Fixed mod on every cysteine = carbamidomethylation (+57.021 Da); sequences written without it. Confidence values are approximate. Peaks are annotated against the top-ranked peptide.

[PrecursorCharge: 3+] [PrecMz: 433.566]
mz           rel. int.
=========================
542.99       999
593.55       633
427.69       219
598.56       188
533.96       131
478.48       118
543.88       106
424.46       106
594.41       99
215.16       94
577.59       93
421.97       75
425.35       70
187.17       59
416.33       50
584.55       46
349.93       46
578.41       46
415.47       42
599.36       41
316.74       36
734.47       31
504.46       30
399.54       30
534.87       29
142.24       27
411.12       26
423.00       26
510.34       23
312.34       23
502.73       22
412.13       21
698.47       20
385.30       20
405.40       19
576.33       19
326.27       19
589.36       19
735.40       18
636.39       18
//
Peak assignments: 187.17 = a2, 215.16 = b2, 312.34 = y2, 349.93 = y5(2+), 427.69 = parent-H2O(3+), 478.48 = y8(2+), 533.96 = y9-H2O(2+), 542.99 = y9(2+), 593.55 = y10(2+), 698.47 = y5
Assignment: ITESAVSWIHR
Probability correct: 99%
Close rivals: n/a
Elemental formula: C58H91N17O17
Calculated mass: 1297.6779 Da
Intensity explained: 63%
Backbone bonds with an ion: 5 of 10
Protein: EF-hand domain-containing protein (A0A8W8JXS6)
Location: 979-989
Species: Magallana gigas

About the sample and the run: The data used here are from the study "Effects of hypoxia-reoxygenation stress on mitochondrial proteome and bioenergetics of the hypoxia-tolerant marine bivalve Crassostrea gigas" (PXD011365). The analysed material came from Magallana gigas. The sample: material: gill mitochondria; extract: phosphoprotein-enriched mitochondrial proteins. The digestion used trypsin. Low-resolution MS/MS; allow 0.5 m/z on fragment masses.